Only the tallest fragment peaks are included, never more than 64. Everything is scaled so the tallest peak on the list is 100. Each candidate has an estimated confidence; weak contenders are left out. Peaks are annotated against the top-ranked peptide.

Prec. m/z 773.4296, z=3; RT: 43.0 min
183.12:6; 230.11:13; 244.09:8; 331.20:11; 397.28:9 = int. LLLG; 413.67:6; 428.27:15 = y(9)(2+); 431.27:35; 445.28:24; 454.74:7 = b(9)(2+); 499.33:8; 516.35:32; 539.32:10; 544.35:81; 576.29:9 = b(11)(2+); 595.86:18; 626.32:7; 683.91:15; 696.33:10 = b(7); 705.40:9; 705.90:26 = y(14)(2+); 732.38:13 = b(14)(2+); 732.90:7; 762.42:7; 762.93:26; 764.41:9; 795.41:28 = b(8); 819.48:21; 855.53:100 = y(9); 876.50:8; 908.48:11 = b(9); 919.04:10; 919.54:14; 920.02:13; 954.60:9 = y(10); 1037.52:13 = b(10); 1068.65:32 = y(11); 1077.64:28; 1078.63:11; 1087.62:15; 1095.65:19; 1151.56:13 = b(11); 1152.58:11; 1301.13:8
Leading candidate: ASHTAEVVLENVNVPGTLLLGGK
Conf.: strong
Modifications: none
Elemental formula: C102H172N28O33
Bond coverage: 8 of 22
Protein: Acyl-CoA dehydrogenase (acdA4, A0A0D8FTX5)
Protein positions: 212-234
Residues whose order the peaks leave open: A1-V7, P15-K23

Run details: The biological material was derived from Ferrimicrobium acidiphilum DSM 19497. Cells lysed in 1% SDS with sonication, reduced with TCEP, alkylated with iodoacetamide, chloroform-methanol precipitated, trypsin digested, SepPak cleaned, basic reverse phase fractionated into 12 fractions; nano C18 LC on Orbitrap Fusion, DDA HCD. Conditions of this sample: strain: DSM 19497; material: cells. The proteins underwent trypsin digestion. How were the spectra acquired? On Orbitrap Fusion, using HCD.